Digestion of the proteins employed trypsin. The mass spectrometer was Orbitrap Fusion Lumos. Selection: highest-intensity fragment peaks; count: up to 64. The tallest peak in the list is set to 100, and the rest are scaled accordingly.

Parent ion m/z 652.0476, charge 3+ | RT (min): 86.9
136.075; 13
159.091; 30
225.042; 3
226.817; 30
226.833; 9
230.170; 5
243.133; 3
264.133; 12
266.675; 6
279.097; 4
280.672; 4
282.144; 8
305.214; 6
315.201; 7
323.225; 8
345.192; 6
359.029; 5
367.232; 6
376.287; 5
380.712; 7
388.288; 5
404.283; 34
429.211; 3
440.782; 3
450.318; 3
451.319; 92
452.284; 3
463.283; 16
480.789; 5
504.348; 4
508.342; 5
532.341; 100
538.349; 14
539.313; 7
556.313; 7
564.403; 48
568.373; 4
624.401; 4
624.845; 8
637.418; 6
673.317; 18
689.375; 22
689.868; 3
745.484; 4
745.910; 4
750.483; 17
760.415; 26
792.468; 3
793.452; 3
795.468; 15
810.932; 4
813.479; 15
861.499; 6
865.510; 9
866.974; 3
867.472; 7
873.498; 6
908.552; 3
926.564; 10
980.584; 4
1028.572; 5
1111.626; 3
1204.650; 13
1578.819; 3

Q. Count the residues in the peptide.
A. 11 residues long.

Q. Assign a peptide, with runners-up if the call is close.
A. {"[TMTpro]-VQPPSIYDWIK[TMTpro]": "firm, 99%"}

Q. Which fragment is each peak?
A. 451.32 is y_1; 564.40 is y_2; 750.48 is y_3; 865.51 is y_4; 1028.57 is y_5; 404.28 is b_1; 532.34 is b_2; 813.48 is b_5; 926.56 is b_6; 1204.65 is b_8; 367.23 is y_3-NH3++; 795.47 is b_5-H2O; 908.55 is b_6-H2O; 376.29 is a_1; 504.35 is a_2; 264.13 is int. PPS-H2O; 279.10 is int. YD; 282.14 is int. PPS; 673.32 is int. PPSIYD; 136.08 is Y immonium; 159.09 is W immonium; 305.21 is whole tag

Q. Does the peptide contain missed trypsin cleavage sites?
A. No, none.

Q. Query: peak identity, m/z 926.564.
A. The peak at m/z 926.564 is assigned to b_6, which represents the first 6 residues (VQPPSI), charge 1+.

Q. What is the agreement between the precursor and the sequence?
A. m/z (calc) = 652.0480; error = -0.6 ppm.

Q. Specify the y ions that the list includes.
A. y1, y2, y3, y4 and y5.